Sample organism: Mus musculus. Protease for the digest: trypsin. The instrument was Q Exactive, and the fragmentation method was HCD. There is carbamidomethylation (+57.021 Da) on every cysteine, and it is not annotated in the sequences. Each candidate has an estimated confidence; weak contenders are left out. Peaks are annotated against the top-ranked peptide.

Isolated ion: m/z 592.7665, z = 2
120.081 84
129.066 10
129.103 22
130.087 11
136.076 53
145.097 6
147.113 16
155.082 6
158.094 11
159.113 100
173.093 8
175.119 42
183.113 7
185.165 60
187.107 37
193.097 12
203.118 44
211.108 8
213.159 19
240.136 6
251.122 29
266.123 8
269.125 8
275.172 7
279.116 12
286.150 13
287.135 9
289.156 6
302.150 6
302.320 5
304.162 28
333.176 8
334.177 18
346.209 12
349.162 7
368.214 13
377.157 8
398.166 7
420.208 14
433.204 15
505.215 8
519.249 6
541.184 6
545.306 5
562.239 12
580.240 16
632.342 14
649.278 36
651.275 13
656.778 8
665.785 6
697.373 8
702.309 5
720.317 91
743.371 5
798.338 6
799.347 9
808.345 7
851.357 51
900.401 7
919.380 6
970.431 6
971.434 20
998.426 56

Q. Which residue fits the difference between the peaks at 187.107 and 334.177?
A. The gap amounts to 147.070; the matching residue is phenylalanine (F) at residue mass 147.068.

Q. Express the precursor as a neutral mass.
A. By the relation M = (m/z − 1.00728) × 2, M is 1183.518 Da.

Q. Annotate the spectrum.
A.
175.119	y(1) +R
304.162	y(2) +E
433.204	y(3) +E
649.278	y(5) +SE
720.317	y(6) +A
851.357	y(7) +M
998.426	y(8) +F
187.107	b(2) +SV
334.177	b(3) +F
158.094	y(1)-NH3
286.150	y(2)-H2O
287.135	y(2)-NH3
702.309	y(6)-H2O
159.113	a(2)
251.122	internal FM-CO
279.116	internal FM
120.081	Imm-F

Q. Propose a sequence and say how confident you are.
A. SVFMASEEER
Reliability: 99%

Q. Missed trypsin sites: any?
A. Zero missed sites.